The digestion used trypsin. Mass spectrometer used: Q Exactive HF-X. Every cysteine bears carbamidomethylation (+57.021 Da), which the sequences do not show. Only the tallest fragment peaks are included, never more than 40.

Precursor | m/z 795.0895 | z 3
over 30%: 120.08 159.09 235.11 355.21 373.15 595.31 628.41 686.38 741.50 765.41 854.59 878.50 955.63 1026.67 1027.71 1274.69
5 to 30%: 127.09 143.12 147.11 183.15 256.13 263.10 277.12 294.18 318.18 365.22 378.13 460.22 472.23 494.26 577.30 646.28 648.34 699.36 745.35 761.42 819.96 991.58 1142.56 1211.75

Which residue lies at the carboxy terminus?
It is lysine (K).

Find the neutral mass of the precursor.
From (m/z − 1.00728) × 3 we get 2382.247 Da.

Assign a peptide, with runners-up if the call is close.
SSVWADVPLGPPDAILGITEAFK (confidence 99%)

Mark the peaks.
147.11 [y1], 294.18 [y2], 365.22 [y3], 494.26 [y4], 595.31 [y5], 765.41 [y7], 878.50 [y8], 991.58 [y9], 1274.69 [y12], 686.38 [y13(2+)], 819.96 [y16(2+)], 460.22 [b4], 646.28 [b6], 745.35 [b7], 577.30 [y5-H2O], 256.13 [b3-H2O], 373.15 [int WAD], 120.08 [imm F], 159.09 [imm W]

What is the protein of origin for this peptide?
Aspartate aminotransferase (DPMN_173417, A0A9D4E5F0, Dreissena polymorpha), residues 30 to 52.

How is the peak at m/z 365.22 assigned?
m/z 365.22 represents y3, namely the last 3 residues (AFK), charge 1+.